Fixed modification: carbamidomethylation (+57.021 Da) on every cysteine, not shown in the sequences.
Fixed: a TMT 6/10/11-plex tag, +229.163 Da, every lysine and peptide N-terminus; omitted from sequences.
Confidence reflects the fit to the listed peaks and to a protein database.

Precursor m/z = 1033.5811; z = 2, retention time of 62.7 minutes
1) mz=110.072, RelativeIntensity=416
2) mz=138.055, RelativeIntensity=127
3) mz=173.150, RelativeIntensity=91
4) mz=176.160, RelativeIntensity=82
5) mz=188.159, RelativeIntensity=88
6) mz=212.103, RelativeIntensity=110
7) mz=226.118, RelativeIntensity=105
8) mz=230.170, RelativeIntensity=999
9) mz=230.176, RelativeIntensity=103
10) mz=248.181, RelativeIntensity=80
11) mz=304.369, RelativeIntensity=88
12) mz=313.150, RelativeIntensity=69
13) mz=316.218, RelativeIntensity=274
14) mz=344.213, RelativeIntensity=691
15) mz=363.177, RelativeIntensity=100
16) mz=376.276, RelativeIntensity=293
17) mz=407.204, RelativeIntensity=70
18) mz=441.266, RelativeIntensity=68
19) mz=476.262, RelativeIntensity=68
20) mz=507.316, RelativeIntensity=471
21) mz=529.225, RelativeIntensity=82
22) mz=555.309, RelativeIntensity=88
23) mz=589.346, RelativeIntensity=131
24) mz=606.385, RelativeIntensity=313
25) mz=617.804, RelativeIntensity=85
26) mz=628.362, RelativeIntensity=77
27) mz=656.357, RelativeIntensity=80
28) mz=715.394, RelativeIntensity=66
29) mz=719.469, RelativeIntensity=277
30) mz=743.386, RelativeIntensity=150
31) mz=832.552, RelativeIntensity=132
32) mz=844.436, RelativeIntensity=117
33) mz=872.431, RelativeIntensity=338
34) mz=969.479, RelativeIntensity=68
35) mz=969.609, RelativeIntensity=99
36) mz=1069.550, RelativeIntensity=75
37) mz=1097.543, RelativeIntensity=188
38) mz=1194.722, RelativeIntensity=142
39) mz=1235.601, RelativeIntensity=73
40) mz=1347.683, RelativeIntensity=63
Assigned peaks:
* 110.072 = immonium H
* 212.103 = internal PN
* 226.118 = internal PQ
* 230.170 = intact tag
* 313.150 = internal PNT
* 316.218 = a1
* 344.213 = b1
* 363.177 = internal PQH
* 376.276 = y1
* 441.266 = b2
* 476.262 = internal PQHL
* 507.316 = y2
* 529.225 = internal PNTSE
* 555.309 = b3
* 589.346 = y8-NH3 2+
* 606.385 = y3
* 617.804 = b9 2+
* 628.362 = a4
* 656.357 = b4
* 715.394 = a5
* 719.469 = y4
* 743.386 = b5
* 832.552 = y5
* 844.436 = a6
* 872.431 = b6
* 969.479 = b7
* 969.609 = y6
* 1069.550 = a8
* 1097.543 = b8
* 1194.722 = y8
* 1347.683 = b10
Potential peptides:
1. NPNTSEPQHLLVMK 0.99
PTMs: only the fixed ones
Mass error: +3.9 ppm
Cleavages seen: 13 of 13

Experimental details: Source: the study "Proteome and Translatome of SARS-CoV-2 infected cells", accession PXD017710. The sample material stems from Homo sapiens. Recorded for this sample: run type: fraction series; material: cells; fraction: 5. Proteins were proteolysed with trypsin. These are HCD spectra acquired on Q Exactive HF.